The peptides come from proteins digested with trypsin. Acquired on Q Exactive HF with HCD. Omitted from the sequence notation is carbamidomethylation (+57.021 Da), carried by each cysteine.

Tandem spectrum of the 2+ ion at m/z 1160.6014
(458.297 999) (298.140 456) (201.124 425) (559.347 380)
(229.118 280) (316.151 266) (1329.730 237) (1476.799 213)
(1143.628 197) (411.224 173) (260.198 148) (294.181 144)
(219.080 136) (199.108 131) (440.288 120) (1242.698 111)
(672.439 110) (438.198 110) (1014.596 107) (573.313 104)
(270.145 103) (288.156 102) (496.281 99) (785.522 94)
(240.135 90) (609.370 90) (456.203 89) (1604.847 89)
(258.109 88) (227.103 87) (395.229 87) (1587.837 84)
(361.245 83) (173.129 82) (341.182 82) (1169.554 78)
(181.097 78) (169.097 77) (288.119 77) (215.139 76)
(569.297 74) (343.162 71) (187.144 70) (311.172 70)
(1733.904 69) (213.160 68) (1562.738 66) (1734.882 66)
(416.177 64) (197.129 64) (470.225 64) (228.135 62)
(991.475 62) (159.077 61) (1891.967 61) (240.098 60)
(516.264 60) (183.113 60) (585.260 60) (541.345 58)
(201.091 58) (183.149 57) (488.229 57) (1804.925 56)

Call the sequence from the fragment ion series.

The precursor ion at m/z 1160.6014 carries charge 2+, so its neutral mass is 2319.188 Da.

y ladder (C-terminus first), start = water + proton (19.018):
y2 260.198: +241.180 = perhaps K + L/I (order unknown)
y3 361.245: +101.047 = T
y4 458.297: +97.052 = P
y5 559.347: +101.050 = T
y7 785.522: +226.175 = maybe L/I + L/I
y? 1143.628: +358.106 = a gap, left open
y? 1242.698: +99.070 = V
y? 1329.730: +87.032 = S
y? 1476.799: +147.069 = F
y? 1604.847: +128.048 = Q
y? 1733.904: +129.057 = E
y? 1804.925: +71.021 = A
y? 1891.967: +87.042 = S
Subtracting the last y ion from MH+: 428.23 = a gap, left open

b series, read from the N-terminus, starting from a proton (1.007):
b2 229.118: +228.111 = perhaps D + L/I, or E + V, or M + P (order unknown)
b3 316.151: +87.033 = S
b5 516.264: +200.113 = perhaps L/I + S, or T + V (order unknown)
b? 991.475: +475.211 = a gap, left open

Between the cleavages of b 316.151 and y 1891.967, by the precursor mass: 113.08 = L/I

These singly charged ions give only part of the sequence: [gap 228.111]SLSAEQFSV[gap 358.106][gap 226.175]TPT[gap 241.180]. L is written for L/I.

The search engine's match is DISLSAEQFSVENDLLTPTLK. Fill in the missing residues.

DI accounts for the 228.111 gap (calc. 228.111).
END accounts for the 358.106 gap (calc. 358.112).
LL accounts for the 226.175 gap (calc. 226.168).
LK accounts for the 241.180 gap (calc. 241.179).
The whole peptide comes to 2319.185 Da, against 2319.188 measured.

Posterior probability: 99%
Fragment matches: y4 458.297, b3-H2O 298.140, a2 201.124, y5 559.347, b2 229.118, b3 316.151, y12 1329.730, y13 1476.799, y10 1143.628, b4-H2O 411.224, y2 260.198, int TP 199.108, y4-H2O 440.288, y11 1242.698, a3 288.156, y7 785.522, y14 1604.847, int EQ 258.109, y14-NH3 1587.837, y3 361.245, int TP-H2O 181.097, int SAE 288.119, int LT 215.139, b6-H2O 569.297, int VEN 343.162, int LT-CO 187.144, y15 1733.904, int SAEQ 416.177, int LT-H2O 197.129, b9 991.475, int SA 159.077, y17 1891.967, int EQ-H2O 240.098, b5 516.264, y16 1804.925